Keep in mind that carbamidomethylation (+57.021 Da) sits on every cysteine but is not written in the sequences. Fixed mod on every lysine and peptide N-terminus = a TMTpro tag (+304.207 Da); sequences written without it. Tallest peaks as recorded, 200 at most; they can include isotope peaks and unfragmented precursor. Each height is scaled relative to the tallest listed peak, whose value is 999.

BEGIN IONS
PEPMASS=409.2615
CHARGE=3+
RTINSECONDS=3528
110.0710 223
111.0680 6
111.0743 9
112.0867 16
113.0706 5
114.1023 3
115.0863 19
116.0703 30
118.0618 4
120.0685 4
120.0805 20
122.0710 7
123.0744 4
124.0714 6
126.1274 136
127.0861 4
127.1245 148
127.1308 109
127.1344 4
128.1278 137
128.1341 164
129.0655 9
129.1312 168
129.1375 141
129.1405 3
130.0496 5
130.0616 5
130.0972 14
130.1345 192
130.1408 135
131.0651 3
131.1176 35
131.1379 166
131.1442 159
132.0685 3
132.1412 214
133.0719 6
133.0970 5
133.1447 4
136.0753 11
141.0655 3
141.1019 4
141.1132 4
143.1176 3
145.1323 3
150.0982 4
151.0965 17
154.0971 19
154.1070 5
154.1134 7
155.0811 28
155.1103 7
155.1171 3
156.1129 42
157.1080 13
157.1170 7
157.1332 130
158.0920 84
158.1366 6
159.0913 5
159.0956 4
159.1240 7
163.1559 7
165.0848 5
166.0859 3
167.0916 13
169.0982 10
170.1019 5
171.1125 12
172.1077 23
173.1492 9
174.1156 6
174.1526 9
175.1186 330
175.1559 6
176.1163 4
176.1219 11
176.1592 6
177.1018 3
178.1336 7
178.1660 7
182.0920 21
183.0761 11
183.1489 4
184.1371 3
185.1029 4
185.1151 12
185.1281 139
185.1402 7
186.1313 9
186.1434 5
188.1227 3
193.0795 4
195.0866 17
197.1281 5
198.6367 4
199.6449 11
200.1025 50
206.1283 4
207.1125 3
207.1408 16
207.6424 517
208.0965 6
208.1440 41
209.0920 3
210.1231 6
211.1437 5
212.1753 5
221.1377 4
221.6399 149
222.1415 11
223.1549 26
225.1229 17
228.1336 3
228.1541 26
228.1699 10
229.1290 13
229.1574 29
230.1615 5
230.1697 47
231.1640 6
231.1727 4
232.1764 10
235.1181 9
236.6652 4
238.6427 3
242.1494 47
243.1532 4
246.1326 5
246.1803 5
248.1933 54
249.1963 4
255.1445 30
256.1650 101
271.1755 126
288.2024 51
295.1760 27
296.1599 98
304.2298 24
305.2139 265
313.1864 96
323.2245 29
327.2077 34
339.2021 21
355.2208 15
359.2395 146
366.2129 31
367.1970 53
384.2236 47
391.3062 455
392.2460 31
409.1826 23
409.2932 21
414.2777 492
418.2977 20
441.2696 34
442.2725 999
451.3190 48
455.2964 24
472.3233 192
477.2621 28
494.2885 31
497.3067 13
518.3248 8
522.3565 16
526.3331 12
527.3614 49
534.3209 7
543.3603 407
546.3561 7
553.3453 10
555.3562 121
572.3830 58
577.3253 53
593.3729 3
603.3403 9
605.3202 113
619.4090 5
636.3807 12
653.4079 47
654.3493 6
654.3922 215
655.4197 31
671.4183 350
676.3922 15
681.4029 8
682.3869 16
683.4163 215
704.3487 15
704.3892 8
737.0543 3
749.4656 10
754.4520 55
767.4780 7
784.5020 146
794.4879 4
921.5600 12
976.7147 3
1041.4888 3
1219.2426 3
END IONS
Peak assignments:
* 110.07 = immonium H
* 111.07 = immonium H isotope
* 112.09 = immonium R-NH3
* 126.13 = reporter ion
* 127.12 = reporter ion
* 127.13 = reporter ion
* 127.13 = reporter ion
* 128.13 = reporter ion
* 128.13 = reporter ion
* 129.13 = reporter ion
* 129.14 = reporter ion
* 129.14 = reporter ion
* 130.13 = reporter ion
* 130.14 = reporter ion
* 131.14 = reporter ion
* 131.14 = reporter ion
* 132.14 = reporter ion
* 133.14 = reporter ion
* 157.11 = y1-H2O
* 157.13 = AL-CO internal
* 158.09 = y1-NH3
* 158.14 = AL-CO internal isotope
* 159.10 = y1-NH3 isotope
* 172.11 = QA-CO internal
* 175.12 = y1
* 176.12 = y1 isotope
* 185.13 = AL internal
* 186.13 = AL internal isotope
* 200.10 = QA internal
* 221.64 = b1^2
* 222.14 = b1^2 isotope
* 228.15 = y4-NH3^2
* 236.67 = y4^2
* 242.15 = IQ internal
* 243.15 = IQ internal isotope
* 256.17 = ALA internal
* 271.18 = y2-NH3
* 288.20 = y2
* 305.21 = whole tag
* 313.19 = IQA internal
* 359.24 = y3
* 384.22 = QALA internal
* 414.28 = a1
* 442.27 = b1
* 455.30 = y4-NH3
* 472.32 = y4
* 526.33 = b7^2
* 527.36 = a2
* 543.36 = y5
* 555.36 = b2
* 654.39 = y6-NH3
* 655.42 = a3
* 671.42 = y6
* 683.42 = b3
* 754.45 = b4
* 767.48 = y7-NH3
* 784.50 = y7
Suggested sequence: HIQALAIR
Assignment confidence: 99%
Elemental formula: C49[13C]7H97N15[15N]2O13 | Matched intensity: 71% | Bonds covered: 7 of 7 | Organism: Mus musculus | Measured neutral mass: 1224.763 Da

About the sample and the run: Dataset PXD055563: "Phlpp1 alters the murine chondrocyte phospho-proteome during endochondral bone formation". The sample was prepared from Mus musculus. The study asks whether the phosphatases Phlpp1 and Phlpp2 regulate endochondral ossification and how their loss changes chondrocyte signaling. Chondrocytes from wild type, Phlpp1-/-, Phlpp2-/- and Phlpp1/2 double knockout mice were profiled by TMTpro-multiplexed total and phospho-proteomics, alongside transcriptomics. The protease used was trypsin. MS/MS acquired on Orbitrap Fusion Lumos.